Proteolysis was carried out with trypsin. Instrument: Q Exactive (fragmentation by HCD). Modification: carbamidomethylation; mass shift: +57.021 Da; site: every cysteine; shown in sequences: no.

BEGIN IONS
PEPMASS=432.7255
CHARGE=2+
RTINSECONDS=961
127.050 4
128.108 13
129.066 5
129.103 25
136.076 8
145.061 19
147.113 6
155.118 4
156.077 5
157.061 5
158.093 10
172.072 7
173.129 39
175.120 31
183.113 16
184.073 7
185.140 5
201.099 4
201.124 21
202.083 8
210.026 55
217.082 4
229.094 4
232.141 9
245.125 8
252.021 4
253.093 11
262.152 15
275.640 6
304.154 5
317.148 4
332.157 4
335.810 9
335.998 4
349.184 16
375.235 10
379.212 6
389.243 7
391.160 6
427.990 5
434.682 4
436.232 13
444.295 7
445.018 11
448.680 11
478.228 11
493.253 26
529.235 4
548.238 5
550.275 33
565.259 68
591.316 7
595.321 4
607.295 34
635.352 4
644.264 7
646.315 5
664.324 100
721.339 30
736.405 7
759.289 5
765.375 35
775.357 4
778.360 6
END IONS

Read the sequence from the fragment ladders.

The precursor's neutral mass is 863.436 Da, given m/z 432.7255 and charge 2+.

The y series goes from the C-terminus, and its starting value is water plus a proton (19.018):
y1 175.120: +156.102 = R
y2 262.152: +87.032 = S
y3 349.184: +87.032 = S
y4 478.228: +129.044 = E
y5 565.259: +87.031 = S
y6 664.324: +99.065 = V
y7 765.375: +101.051 = T
From the end of the y ladder to the whole peptide (MH+): 99.07 = V

Match: VTVSESSR, calculated mass 863.435 Da.

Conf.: very high
Marked peaks: 175.120 -> y1+, 262.152 -> y2+, 349.184 -> y3+, 478.228 -> y4+, 565.259 -> y5+, 664.324 -> y6+, 765.375 -> y7+, 201.124 -> b2+, 158.093 -> y1-NH3+, 245.125 -> y2-NH3+, 332.157 -> y3-NH3+, 548.238 -> y5-NH3+, 646.315 -> y6-H2O+, 183.113 -> b2-H2O+, 173.129 -> a2+, 217.082 -> SE internal